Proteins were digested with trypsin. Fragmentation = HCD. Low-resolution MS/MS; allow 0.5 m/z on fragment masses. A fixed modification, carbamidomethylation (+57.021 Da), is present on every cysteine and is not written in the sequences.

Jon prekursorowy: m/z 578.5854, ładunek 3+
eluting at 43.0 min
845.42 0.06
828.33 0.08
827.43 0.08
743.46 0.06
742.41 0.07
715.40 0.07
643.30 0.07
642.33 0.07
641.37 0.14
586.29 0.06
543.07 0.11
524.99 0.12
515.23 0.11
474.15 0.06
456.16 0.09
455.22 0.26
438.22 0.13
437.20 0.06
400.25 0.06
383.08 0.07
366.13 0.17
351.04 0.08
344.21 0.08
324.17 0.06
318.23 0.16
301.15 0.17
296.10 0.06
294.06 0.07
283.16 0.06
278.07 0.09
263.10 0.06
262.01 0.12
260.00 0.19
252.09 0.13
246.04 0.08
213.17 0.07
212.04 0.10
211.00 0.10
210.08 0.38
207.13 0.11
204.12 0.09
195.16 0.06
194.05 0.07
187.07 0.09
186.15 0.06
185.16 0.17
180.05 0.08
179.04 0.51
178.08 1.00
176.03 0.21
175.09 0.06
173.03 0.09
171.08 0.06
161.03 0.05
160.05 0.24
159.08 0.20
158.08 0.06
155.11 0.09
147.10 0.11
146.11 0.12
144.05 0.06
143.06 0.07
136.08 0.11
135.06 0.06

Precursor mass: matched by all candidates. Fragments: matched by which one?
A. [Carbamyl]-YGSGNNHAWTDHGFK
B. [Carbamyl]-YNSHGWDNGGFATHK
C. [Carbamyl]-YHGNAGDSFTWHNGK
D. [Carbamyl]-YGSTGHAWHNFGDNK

Option C.

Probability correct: 0.85
Labelled peaks: 147.10 y(1) +K, 204.12 y(2) +G, 318.23 y(3) +N, 455.22 y(4) +H, 641.37 y(5) +W, 742.41 y(6) +T, 207.13 b(1) +[Carbamyl]-Y, 344.21 b(2) +H, 515.23 b(4) +GN, 586.29 b(5) +A, 845.42 b(8) +GDS, 301.15 y(3)-NH3, 438.22 y(4)-NH3, 136.08 imm Y, 159.08 imm W, 456.16 y(4) isotope, 642.33 y(5) isotope